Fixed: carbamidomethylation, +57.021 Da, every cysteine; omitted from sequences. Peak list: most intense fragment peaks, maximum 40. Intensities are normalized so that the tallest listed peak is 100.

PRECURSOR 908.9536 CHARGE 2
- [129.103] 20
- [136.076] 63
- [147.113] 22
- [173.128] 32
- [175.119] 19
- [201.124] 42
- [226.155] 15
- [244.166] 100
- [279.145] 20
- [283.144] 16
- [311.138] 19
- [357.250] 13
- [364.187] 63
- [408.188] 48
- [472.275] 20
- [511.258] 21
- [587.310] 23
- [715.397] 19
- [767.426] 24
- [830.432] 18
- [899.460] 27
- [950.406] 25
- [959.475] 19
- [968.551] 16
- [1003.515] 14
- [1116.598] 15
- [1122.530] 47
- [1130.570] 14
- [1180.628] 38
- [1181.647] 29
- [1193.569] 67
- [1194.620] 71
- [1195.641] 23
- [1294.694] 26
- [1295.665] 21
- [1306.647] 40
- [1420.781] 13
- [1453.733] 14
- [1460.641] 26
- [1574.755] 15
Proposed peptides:
  SLYFLAYEDKN[+0.9840]DIPK (prob. 99%)
Mods: deamidation on N11 | Theoretical neutral mass: 1815.8931 Da | Cleavages seen: 13 of 14 | Source protein: Lactoylglutathione lyase (GLO1, Q04760) | Protein positions: 69-83 | Protein's organism: Homo sapiens | Stretches of unproven order: S1-L2
Ion assignments: {"129.103": "y1-H2O", "136.076": "Y immonium", "147.113": "y1", "173.128": "a2", "201.124": "b2", "226.155": "y2-H2O", "244.166": "y2", "283.144": "internal-YF-CO", "311.138": "internal-YF", "357.250": "y3", "364.187": "b3", "472.275": "y4", "511.258": "b4", "587.310": "y5", "715.397": "y6", "830.432": "y7", "959.475": "y8", "1122.530": "y9", "1193.569": "y10", "1306.647": "y11", "1453.733": "y12", "1460.641": "b12"}

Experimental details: The sample was sourced from Homo sapiens. Sample conditions: run type: fraction series; strain: Hep3B; material: cells; health: hepatocellular carcinoma; method: Q Exactive, data-dependent LC-MS/MS; fraction: fraction 6. The fragments were produced by HCD.